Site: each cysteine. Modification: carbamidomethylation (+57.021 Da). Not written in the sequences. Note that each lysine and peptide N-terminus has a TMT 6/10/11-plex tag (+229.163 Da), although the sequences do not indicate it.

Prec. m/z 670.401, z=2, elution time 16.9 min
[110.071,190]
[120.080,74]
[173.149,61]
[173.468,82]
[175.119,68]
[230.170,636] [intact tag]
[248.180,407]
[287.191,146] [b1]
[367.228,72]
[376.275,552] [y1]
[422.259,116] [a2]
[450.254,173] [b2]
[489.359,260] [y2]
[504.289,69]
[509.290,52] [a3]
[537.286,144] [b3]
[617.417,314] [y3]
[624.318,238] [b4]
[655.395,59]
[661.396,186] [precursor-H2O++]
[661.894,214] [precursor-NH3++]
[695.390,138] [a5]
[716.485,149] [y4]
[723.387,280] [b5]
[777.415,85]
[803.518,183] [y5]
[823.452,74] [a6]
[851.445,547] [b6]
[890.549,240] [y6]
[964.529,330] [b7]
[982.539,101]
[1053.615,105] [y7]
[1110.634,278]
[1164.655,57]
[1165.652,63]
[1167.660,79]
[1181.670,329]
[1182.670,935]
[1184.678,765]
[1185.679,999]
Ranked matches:
* GYSSVQIK: 99%
Formula: C55[13C]8H104N12[15N]2O17
Calculated mass: 1338.7913 Da
Intensity explained: 52%
Cleavages seen: 7 of 7
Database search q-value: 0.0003
Protein: ENTH domain-containing protein (CTHT_0042580, G0SAK2)
Protein's organism: Chaetomium thermophilum
Neutral mass: 1338.787 Da
Order not shown by the fragments: none

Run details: Material from Thermochaetoides thermophila was analysed. Sample conditions: strain: CGMCC 3.17990; material: mycelium; medium: CCM medium; time: 3 days growth; temperature: 30, 50 and 55 °C mixed in one TMT set; fraction: 17. Digestion: trypsin. MS/MS on Q Exactive Plus, fragmentation by HCD.